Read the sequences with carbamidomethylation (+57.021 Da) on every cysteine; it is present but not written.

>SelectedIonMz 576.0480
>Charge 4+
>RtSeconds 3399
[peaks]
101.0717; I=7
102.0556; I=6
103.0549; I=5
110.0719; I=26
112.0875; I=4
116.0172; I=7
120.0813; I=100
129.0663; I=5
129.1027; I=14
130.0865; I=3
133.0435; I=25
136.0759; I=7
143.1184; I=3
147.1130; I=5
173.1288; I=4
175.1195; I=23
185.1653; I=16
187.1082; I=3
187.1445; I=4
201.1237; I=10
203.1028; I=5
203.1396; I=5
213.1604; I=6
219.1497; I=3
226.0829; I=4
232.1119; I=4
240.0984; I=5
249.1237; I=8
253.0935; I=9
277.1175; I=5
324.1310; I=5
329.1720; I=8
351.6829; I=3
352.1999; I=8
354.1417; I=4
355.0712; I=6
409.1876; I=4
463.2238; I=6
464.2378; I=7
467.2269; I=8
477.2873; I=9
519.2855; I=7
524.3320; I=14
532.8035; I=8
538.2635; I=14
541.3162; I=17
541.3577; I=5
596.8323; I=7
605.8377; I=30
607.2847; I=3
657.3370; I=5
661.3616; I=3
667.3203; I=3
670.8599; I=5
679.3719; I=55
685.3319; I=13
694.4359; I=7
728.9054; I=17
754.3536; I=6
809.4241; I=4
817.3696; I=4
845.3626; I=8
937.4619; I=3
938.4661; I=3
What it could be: {"TIHDAFCVFEQNQGLPLRR": "99%"}
Modifications: only the fixed ones
Molecular formula: C101H157N31O29S
Error: +6.3 ppm
Intensity explained: 72%
Bond coverage: 11 of 18
Precursor neutral mass: 2300.163 Da
Order not shown by the fragments: T1-H3, N12-L15, P16-R18
Peak assignments:
175.1195	y1
541.3577	y4
477.2873	y8^2+
541.3162	y9^2+
605.8377	y10^2+
679.3719	y11^2+
728.9054	y12^2+
352.1999	b3
467.2269	b4
538.2635	b5
685.3319	b6
845.3626	b7
524.3320	y4-NH3
694.4359	y6-NH3
532.8035	y9-NH3^2+
596.8323	y10-H2O^2+
670.8599	y11-NH3^2+
667.3203	b6-H2O
187.1445	a2
657.3370	a6
817.3696	a7
249.1237	internal FE-CO
253.0935	internal HD
277.1175	internal FE
324.1310	internal HDA
101.0717	Q immonium
102.0556	E immonium
110.0719	H immonium
112.0875	R-NH3 immonium
120.0813	F immonium
133.0435	C(cam) immonium

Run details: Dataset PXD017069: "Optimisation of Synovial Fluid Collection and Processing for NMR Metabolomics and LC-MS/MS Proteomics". Taxon: Equus caballus. The sample: material: synovial fluid; digestion: Lys-C then trypsin. Peptides were produced with trypsin as the protease. Measurements were performed with Q Exactive as the instrument.